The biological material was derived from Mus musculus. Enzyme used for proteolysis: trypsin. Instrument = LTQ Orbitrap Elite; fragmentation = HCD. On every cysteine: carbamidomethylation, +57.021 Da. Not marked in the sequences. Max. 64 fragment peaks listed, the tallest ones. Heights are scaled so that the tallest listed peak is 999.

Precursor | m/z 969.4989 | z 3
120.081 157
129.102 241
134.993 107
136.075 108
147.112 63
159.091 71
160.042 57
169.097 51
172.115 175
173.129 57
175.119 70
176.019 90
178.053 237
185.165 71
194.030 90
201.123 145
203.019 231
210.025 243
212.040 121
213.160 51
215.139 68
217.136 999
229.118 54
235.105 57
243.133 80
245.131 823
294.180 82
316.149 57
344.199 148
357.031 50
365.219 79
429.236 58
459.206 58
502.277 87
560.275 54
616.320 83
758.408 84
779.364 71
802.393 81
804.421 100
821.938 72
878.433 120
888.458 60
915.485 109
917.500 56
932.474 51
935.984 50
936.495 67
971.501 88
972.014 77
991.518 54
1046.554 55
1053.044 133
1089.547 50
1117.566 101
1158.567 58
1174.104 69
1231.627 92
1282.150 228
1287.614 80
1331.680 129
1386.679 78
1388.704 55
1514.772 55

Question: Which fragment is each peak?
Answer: 217.136 a2, 245.131 b2, 129.102 y1-H2O, 1282.150 y21 2+, 120.081 imm F, 344.199 b3, 201.123 int(VT), 1053.044 b18 2+, 1331.680 y22 2+, 915.485 y7, 136.075 imm Y, 1117.566 y18 2+, 1231.627 y20 2+, 971.501 y16 2+, 502.277 y4, 616.320 y5, 294.180 y2, 802.393 b7, 243.133 y4-NH3 2+, 1287.614 y10, 365.219 y3, 1386.679 y11, 821.938 y13 2+, 185.165 int(LV-CO), 159.091 imm W, 1174.104 y19 2+, 147.112 y1, 1158.567 y9, 459.206 int(TDLE), 429.236 int(LVTD), 235.105 int(YA), 173.129 int(VT-CO), 316.149 int(VTD), 1514.772 y12, 560.275 b5, 229.118 int(DL), 213.160 int(LV), 935.984 y15 2+

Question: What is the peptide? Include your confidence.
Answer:
- MLVTDLEYALDKKVEQDLWNHAFK - 0.99